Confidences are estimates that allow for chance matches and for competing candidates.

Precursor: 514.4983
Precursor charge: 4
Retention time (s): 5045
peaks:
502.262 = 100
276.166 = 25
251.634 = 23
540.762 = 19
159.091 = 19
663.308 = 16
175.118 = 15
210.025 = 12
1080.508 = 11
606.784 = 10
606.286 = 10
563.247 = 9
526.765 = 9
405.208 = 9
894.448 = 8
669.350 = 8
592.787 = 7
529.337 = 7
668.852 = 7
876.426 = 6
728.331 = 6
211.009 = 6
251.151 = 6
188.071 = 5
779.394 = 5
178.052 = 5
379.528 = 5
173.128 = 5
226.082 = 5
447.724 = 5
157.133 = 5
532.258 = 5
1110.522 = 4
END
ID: SLHDRSPTWMNEVPETR
P(correct): 0.99
Elemental formula: C87H135N27O29S
Mass error: +0.1 ppm
Explained intensity: 72%
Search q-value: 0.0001
Neutral mass: 2053.964 Da
Identified fragments: y_4 502.262 | y_2 276.166 | y_4^2+ 251.634 | b_9^2+ 540.762 | imm W 159.091 | b_11^2+ 663.308 | y_1 175.118 | b_9 1080.508 | b_10^2+ isotope 606.784 | b_10^2+ 606.286 | y_3 405.208 | b_8 894.448 | b_8-H2O 876.426 | LH internal 251.151 | a_2 173.128 | b_8^2+ 447.724

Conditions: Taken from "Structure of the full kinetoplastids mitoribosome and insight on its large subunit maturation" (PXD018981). Organisms in this study: Leishmania tarentolae and Trypanosoma cruzi cruzi. Digestion protease: trypsin. Analysis was carried out on Q Exactive.